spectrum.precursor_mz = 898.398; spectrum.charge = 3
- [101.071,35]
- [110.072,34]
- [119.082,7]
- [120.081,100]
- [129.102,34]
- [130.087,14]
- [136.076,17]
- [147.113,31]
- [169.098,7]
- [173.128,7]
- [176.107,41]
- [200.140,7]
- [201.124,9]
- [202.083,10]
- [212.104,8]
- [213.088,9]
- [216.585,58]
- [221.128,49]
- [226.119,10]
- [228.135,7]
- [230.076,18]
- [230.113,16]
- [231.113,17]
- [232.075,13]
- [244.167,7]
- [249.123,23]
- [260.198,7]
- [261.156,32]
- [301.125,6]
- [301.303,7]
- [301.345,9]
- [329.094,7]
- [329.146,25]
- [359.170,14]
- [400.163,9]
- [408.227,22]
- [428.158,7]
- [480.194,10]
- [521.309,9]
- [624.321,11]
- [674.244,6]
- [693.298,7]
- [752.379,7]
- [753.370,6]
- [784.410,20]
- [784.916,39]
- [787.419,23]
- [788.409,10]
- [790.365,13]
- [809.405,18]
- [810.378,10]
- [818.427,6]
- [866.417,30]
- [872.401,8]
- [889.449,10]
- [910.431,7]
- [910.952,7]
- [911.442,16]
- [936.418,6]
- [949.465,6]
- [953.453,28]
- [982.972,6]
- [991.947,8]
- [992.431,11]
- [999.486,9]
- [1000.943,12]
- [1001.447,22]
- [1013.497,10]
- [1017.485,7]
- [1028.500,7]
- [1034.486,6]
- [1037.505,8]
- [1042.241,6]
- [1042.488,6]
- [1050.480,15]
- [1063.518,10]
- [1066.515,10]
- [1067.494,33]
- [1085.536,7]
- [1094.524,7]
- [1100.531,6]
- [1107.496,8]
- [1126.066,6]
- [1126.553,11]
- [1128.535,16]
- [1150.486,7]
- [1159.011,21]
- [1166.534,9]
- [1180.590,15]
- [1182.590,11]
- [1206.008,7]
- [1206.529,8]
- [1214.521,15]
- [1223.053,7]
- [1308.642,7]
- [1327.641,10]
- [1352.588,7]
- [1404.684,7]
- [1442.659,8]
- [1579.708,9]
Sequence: FTQCNVEEYHDFLNSGGGACLFNK
Assignment confidence: very strong, 99%
Formula: C118H169N31O38S2
Explained intensity: 58%
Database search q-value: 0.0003
Protein: Disintegrin and metalloproteinase domain-containing protein 22 (Adam22, Q9R1V6)
Observed mass: 2692.172 Da
Ions assigned: 120.08 [immonium F] | 221.13 [a2] | 101.07 [immonium Q] | 110.07 [immonium H] | 129.10 [y1-H2O] | 1067.49 [y11] | 261.16 [y2] | 147.11 [y1] | 866.42 [y9] | 953.45 [y10] | 249.12 [b2] | 1001.45 [y18^2 13C] | 408.23 [y3] | 1159.01 [y21^2] | 809.41 [y8] | 231.11 [b2-H2O] | 136.08 [immonium Y] | 230.11 [internal TQ] | 1180.59 [y12] | 1214.52 [y22-NH3^2] | 1050.48 [y19^2] | 359.17 [b3-H2O] | 130.09 [y1-NH3] | 790.37 [y15^2] | 232.08 [internal QC] | 1000.94 [y18^2] | 992.43 [y18-NH3^2] | 624.32 [y5] | 480.19 [b4] | 202.08 [internal NS] | 1327.64 [y13] | 1579.71 [y15] | 521.31 [y4] | 400.16 [internal HDF] | 1107.50 [y20^2] | 1442.66 [y14] | 212.10 [internal TQ-H2O] | 991.95 [y18-H2O^2] | 228.14 [internal LN] | 752.38 [y7] | 1223.05 [y22^2] | 1150.49 [y21-NH3^2] | 693.30 [b6] | 200.14 [internal LN-CO] | 936.42 [y17^2]

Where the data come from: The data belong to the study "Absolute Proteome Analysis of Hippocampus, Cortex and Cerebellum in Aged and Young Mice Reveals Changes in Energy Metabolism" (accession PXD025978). The sample material stems from Mus musculus. Sample details: strain: C57BL/10J; extract: SDS lysate, MED FASP LysC and trypsin digest. The peptides result from digestion with trypsin. MS instrument: Q Exactive HF | fragmentation: HCD.